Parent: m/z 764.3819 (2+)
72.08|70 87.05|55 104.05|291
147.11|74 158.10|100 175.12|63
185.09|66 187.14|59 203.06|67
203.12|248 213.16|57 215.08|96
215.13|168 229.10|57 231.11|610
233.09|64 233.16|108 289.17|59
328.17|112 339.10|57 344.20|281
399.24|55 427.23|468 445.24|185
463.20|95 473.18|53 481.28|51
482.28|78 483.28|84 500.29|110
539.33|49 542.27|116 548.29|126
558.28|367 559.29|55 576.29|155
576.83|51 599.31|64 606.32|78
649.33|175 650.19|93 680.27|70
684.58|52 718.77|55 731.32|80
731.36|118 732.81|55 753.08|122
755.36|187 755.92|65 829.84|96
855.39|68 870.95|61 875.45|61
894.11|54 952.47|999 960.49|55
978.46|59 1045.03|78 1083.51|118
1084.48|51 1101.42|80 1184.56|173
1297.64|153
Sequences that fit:
* MVLTMPSYTSLER (90%)
Modified residues: none | Error: +1.3 ppm | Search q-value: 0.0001 | From protein: Cysteine synthase (L484_012393, W9QLN4) | Stretches of unproven order: M1-V2, P6-E12
Annotated peaks:
175.12,y1
952.47,y8
1083.51,y9
1184.56,y10
1297.64,y11
649.33,y11 2+
231.11,b2
344.20,b3
445.24,b4
576.29,b5
399.24,y3-H2O
427.23,b4-H2O
558.28,b5-H2O
203.12,a2
755.36,p-H2O 2+
185.09,internal-PS
229.10,internal-MP
72.08,imm V
104.05,imm M

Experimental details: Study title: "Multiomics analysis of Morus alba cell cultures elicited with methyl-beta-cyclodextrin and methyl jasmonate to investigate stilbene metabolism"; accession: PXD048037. Derived from Morus alba. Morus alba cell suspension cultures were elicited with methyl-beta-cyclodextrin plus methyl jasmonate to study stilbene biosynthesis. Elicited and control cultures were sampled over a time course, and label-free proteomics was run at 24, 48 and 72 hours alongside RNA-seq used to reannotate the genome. The sample: material: suspension culture cells; extract: total protein, phenol extraction, tryptic digest. Cleavage enzyme: trypsin. Fragment spectra were generated by CID and measured on 6550 iFunnel Q-TOF LC/MS.